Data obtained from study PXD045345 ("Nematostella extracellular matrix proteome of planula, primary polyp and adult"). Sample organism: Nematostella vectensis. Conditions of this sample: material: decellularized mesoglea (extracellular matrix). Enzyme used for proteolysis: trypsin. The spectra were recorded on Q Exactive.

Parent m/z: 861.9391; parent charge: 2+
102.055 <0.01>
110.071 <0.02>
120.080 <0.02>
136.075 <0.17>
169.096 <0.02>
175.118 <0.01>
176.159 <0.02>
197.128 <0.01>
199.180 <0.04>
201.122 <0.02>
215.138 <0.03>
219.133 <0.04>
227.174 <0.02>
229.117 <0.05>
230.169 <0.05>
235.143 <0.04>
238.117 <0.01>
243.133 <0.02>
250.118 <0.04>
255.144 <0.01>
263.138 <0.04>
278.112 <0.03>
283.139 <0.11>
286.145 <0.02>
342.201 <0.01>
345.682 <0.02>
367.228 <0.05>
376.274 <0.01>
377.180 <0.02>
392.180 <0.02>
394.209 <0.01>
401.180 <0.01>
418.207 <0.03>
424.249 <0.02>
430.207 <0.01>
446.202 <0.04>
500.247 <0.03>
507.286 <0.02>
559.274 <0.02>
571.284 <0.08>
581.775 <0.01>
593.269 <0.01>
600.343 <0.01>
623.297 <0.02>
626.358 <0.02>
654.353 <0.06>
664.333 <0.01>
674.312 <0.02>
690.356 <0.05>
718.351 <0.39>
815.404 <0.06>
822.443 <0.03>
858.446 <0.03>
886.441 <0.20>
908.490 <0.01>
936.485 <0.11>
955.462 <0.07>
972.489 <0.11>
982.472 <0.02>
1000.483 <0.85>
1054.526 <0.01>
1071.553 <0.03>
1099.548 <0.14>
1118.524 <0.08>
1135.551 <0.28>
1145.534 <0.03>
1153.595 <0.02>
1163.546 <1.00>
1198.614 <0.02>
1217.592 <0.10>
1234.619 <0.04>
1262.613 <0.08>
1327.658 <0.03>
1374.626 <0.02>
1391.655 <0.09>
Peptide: [+229.1629]-HGM[+15.9949]FPANYVEIIS - near certain
Mods: a TMT 6/10/11-plex tag on the N-terminus and oxidation on M3
Chemical formula: C76[13C]4H120N17[15N]O22S
Theoretical neutral mass: 1721.8650 Da
Precursor mass error: -0.8 ppm
Explained intensity: 89%
Backbone bonds with an ion: 11 of 12
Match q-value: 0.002
Protein: Drebrin-like protein (NEMVEDRAFT_v1g137751, A7SYD1)
Protein positions: 233-245
Residues whose order the peaks leave open: I12-S13
Explained peaks: 219.133 = y2 | 367.228 = b1 | 424.249 = b2 | 571.284 = b3 | 718.351 = b4 | 815.404 = b5 | 886.441 = b6 | 1000.483 = b7 | 1163.546 = b8 | 1262.613 = b9 | 1391.655 = b10 | 201.122 = y2-18 | 507.286 = b3-64 | 654.353 = b4-64 | 822.443 = b6-64 | 936.485 = b7-64 | 982.472 = b7-18 | 1099.548 = b8-64 | 1145.534 = b8-18 | 1198.614 = b9-64 | 623.297 = b9-17(2+) | 1327.658 = b10-64 | 1374.626 = b10-17 | 690.356 = a4 | 858.446 = a6 | 972.489 = a7 | 1135.551 = a8 | 1234.619 = a9 | 169.096 = int(PA) | 199.180 = int(II-28) | 215.138 = int(EI-28) | 227.174 = int(II) | 229.117 = int(VE) | 235.143 = int(YV-28) | 243.133 = int(EI) | 250.118 = int(NY-28) | 263.138 = int(YV) | 278.112 = int(NY) | 283.139 = int(PAN) | 342.201 = int(VEI) | 377.180 = int(NYV) | 392.180 = int(YVE) | 430.207 = int(FPAN) | 446.202 = int(PANY) | 674.312 = int(PANYVE) | 102.055 = immonium E | 110.071 = immonium H | 120.080 = immonium F | 136.075 = immonium Y | 230.169 = intact tag